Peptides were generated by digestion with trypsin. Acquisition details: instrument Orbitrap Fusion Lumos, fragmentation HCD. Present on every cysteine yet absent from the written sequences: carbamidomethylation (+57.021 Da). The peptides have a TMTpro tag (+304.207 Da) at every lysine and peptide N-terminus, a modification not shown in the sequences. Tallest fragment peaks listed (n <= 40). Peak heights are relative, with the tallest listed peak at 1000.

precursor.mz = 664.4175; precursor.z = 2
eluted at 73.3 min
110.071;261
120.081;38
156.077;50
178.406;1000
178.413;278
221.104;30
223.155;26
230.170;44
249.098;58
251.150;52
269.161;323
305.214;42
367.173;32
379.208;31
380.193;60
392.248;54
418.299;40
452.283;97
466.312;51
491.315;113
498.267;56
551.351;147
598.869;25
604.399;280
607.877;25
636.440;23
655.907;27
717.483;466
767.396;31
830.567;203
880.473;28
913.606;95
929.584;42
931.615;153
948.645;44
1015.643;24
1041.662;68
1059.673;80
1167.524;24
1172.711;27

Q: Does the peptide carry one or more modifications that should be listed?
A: Nope.

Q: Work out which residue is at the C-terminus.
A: L/I (leucine or isoleucine).

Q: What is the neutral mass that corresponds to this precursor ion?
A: A neutral mass of 1326.820 Da follows from (m/z − 1.00728) × 2.

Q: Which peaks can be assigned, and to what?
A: [(269.16, "y2 +HL"), (498.27, "y4 +TQ"), (392.25, "b1 +S"), (491.32, "b2 +V"), (604.40, "b3 +L"), (717.48, "b4 +L"), (830.57, "b5 +I"), (931.62, "b6 +T"), (1059.67, "b7 +Q"), (598.87, "b8++ +H"), (251.15, "y2-H2O"), (379.21, "y3-H2O"), (380.19, "y3-NH3"), (913.61, "b6-H2O"), (1041.66, "b7-H2O"), (655.91, "precursor-NH3++"), (367.17, "int TQH"), (110.07, "Imm-H"), (305.21, "cleaved tag")]

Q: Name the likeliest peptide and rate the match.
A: SVLLITQHL
Match confidence: 0.99

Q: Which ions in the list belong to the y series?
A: y2 and y4.